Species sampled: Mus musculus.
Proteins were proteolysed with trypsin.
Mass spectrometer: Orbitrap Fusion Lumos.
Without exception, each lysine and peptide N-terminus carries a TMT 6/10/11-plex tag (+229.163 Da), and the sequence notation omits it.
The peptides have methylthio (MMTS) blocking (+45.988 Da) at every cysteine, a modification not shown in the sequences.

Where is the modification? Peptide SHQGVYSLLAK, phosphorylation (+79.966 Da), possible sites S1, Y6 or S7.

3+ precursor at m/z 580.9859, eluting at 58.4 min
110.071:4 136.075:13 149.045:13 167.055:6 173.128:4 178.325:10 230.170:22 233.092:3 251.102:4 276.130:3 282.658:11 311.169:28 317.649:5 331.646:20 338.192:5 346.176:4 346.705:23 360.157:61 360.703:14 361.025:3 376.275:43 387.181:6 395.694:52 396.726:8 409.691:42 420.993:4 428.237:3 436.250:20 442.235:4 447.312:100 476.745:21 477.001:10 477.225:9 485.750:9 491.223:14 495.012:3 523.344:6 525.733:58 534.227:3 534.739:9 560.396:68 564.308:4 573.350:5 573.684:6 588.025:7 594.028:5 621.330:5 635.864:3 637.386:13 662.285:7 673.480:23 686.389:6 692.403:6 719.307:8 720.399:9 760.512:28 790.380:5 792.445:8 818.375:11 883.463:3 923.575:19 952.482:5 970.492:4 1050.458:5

Position of the modification: S1. Written out: S[Phospho]HQGVYSLLAK. S1 fits b3 2+ at 331.646, b4 2+ at 360.157 and b5 2+ at 409.691; the alternative, Y6, fails to. Judged by b4 2+ at 360.157, b5 2+ at 409.691 and y5 at 760.512, the fit is to S1 and not to S7.

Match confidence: 0.99
Labelled peaks:
447.31 → y2
560.40 → y3
360.16 → b4 2+
525.73 → b7-H2O 2+
376.28 → y1
409.69 → b5 2+
311.17 → b4-H3PO4 2+
760.51 → y5
673.48 → y4
230.17 → intact tag
436.25 → b2-H3PO4
331.65 → b3 2+
923.58 → y6
491.22 → b6 2+
360.70 → b5-H3PO4 2+
136.08 → imm Y
282.66 → b3-H3PO4 2+
818.38 → b5
534.74 → b7 2+
720.40 → b5-H3PO4
485.75 → b7-H3PO4 2+
719.31 → b4
662.29 → b3
790.38 → a5
621.33 → b4-H3PO4
1050.46 → b7-H2O
564.31 → b3-H3PO4
442.24 → b6-H3PO4 2+
110.07 → imm H
251.10 → int YS
970.49 → b7-H3PO4
534.23 → b2
233.09 → int YS-H2O
883.46 → b6-H3PO4